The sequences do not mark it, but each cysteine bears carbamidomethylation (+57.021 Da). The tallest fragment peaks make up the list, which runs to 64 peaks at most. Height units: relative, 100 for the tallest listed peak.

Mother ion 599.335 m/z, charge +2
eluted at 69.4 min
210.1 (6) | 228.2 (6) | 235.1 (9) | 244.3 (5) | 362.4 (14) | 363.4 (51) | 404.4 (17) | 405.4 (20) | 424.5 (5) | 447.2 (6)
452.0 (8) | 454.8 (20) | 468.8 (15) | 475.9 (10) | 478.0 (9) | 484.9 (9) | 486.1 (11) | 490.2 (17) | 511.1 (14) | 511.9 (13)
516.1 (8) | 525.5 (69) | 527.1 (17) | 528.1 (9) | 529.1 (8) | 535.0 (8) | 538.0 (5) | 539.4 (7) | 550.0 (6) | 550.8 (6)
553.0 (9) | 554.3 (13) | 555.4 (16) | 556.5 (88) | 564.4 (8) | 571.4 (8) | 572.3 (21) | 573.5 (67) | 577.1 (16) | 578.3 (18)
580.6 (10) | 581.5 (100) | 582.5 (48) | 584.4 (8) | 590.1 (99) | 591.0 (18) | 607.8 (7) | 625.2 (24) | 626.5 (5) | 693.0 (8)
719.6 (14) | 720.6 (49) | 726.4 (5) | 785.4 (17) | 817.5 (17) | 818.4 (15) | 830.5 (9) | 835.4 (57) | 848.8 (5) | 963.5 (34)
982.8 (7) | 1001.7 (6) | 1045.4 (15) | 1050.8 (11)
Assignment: FSDQFPLPLK(+6)
Assignment confidence: very high, 99%
Mods: a heavy SILAC label on K10
Chemical formula: C52[13C]6H86N12O15
Calculated monoisotopic mass: 1196.6537 Da
Matched intensity: 34%
Bond coverage: 6 of 9
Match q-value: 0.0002
Protein match: Transportin-1 (Tnpo1, Q8BFY9)
Protein's organism: Mus musculus
Stretches of unproven order: D3-Q4, P6-L7, P8-L9
Annotation:
363.4	y3
573.5	y5
720.6	y6
963.5	y8
1050.8	y9
235.1	b2
478.0	b4
625.2	b5
835.4	b7
1045.4	b9
590.1	prec-H2O^2

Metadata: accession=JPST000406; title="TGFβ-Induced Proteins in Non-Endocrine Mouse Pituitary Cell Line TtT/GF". Sample source (organism): Mus musculus. TtT/GF cells SILAC-labelled (light Arg/Lys vs 13C6 Arg/Lys); vehicle (light) mixed with TGFβ or SB431542 (heavy) samples; proteins fractionated into about 24 fractions; LC-MS/MS on LTQ Orbitrap. Experimental condition: strain: TtT/GF; material: cultured cells; silac mix: vehicle (light) and TGFβ (heavy); fraction: fraction 10. Enzymatic digestion was performed using trypsin. Instrument = LTQ Orbitrap. Low-resolution MS/MS; allow 0.5 m/z on fragment masses.